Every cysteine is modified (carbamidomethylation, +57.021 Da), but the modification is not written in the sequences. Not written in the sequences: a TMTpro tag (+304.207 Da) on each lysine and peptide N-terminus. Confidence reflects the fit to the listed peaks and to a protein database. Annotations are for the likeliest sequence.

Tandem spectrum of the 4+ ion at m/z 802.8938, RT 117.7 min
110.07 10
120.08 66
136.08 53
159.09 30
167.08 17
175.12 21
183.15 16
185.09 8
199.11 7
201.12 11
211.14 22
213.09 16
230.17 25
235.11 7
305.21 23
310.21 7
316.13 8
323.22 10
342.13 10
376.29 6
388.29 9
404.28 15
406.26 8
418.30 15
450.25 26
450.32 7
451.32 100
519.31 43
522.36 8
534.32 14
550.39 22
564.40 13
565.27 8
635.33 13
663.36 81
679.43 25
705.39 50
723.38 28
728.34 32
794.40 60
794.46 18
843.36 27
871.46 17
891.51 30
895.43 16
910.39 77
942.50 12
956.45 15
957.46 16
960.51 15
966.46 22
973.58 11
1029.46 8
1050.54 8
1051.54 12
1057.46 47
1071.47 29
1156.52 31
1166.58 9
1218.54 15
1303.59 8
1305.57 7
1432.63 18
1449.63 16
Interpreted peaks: 451.32 = y1; 550.39 = y2; 679.43 = y3; 794.46 = y4; 891.51 = y5; 1051.54 = y6; 406.26 = b1; 635.33 = b3; 910.39 = b5; 1057.46 = b6; 1156.52 = b7; 1303.59 = b8; 1432.63 = b9; 1029.46 = a6; 310.21 = internal PIV; 342.13 = internal PDE; 120.08 = imm(F); 159.09 = imm(W); 305.21 = tag ion
Assignment: TNDCDFVFEWETPIVCPDEVK
Reliability: 99%
PTMs: only the fixed ones | Calculated monoisotopic mass: 3207.5390 Da | Mass error: +2.2 ppm | Backbone bonds with an ion: 13 of 20 | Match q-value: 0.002 | Protein's organism: Mus musculus | Precursor neutral mass: 3207.546 Da | Order not shown by the fragments: N2-D3, C4-D5, W10-V15

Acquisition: The origin of the sample is Mus musculus. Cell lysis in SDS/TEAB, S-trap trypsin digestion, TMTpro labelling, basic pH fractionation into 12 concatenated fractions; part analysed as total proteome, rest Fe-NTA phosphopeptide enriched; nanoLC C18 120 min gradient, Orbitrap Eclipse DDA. Sample conditions: material: chondrocytes; extract: total protein (unenriched); fraction: 07. Digest: trypsin.